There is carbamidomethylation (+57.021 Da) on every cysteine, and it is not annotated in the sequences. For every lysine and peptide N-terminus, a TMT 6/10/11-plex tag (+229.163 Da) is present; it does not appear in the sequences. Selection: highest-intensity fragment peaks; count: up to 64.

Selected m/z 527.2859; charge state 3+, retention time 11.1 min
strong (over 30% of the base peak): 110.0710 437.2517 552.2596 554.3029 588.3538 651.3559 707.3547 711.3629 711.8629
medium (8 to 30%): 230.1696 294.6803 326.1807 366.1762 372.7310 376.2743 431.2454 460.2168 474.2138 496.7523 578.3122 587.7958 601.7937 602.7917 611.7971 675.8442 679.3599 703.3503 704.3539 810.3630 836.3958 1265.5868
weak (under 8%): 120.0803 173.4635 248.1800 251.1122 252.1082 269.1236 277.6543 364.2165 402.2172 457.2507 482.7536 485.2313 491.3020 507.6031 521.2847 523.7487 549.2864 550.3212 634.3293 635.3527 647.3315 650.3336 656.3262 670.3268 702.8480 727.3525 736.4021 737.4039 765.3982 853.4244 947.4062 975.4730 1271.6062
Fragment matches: 120.08 [imm F], 230.17 [whole tag], 294.68 [y3^2+], 364.22 [y4-NH3^2+], 372.73 [y4^2+], 376.27 [y1], 431.25 [b3], 437.25 [y5^2+], 491.30 [y2], 496.75 [b7^2+], 521.28 [parent-H2O^3+], 550.32 [a4], 578.31 [b4], 588.35 [y3], 602.79 [b9^2+], 647.33 [y9^2+], 679.36 [a5], 707.35 [b5], 836.40 [b6], 975.47 [b7-NH3]
First choice: GGSFEERPDK - 0.99
Mass error: -3.1 ppm; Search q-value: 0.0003; From protein: ADP-ribosylation factor GTPase-activating protein (CTHT_0054320, G0SBP6); Species: Chaetomium thermophilum; Measured neutral mass: 1578.836 Da; Residues whose order the peaks leave open: G2-S3

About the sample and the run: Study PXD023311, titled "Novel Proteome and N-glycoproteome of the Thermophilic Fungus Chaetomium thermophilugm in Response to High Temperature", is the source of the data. The sample material stems from Thermochaetoides thermophila. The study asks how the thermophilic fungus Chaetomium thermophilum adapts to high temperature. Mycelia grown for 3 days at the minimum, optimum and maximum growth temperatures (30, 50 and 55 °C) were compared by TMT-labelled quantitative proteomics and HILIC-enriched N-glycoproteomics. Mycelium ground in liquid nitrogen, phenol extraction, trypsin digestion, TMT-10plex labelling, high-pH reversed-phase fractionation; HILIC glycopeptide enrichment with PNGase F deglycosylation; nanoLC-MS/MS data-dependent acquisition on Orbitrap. The protease used was trypsin. The fragmentation method was HCD, and the measurements were made on Q Exactive Plus.